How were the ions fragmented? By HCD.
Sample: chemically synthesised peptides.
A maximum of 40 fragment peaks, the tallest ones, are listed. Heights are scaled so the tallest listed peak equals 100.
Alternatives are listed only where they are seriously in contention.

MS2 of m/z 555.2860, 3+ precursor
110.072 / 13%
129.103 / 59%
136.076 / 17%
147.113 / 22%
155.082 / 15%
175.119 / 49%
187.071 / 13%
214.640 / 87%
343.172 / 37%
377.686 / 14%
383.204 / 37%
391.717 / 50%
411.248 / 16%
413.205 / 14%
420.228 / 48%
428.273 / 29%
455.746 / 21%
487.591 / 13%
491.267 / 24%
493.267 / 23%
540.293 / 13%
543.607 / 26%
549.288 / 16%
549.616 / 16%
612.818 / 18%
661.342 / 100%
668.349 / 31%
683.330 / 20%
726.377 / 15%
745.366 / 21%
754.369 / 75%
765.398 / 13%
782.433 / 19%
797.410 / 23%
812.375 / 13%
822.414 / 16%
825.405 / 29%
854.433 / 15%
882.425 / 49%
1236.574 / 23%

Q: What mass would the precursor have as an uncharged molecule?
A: Multiplying (m/z − 1.00728) by 3 gives a neutral mass of 1662.836 Da.

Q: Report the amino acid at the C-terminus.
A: R = arginine.

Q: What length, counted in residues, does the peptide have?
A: 16 amino acid residues.

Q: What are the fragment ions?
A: {"661.34": "y13++", "214.64": "y3++", "754.37": "b7", "391.72": "y7++", "882.43": "b9", "175.12": "y1", "420.23": "y8++", "383.20": "y7-NH3++", "343.17": "b3", "668.35": "y6-NH3", "428.27": "y3", "825.41": "b8", "491.27": "y10++", "493.27": "y14+++", "797.41": "a8", "1236.57": "b13", "455.75": "y9++", "745.37": "b15++", "683.33": "b6", "782.43": "y7", "612.82": "y12++", "549.29": "p-H2O+++", "549.62": "p-NH3+++", "822.41": "y8-NH3", "411.25": "y3-NH3", "155.08": "PG internal", "854.43": "a9", "413.21": "b8++", "377.69": "b7++", "765.40": "y7-NH3", "540.29": "y4-NH3", "187.07": "b2"}

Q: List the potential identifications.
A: GERPGWAAGPGAEPRR, 99%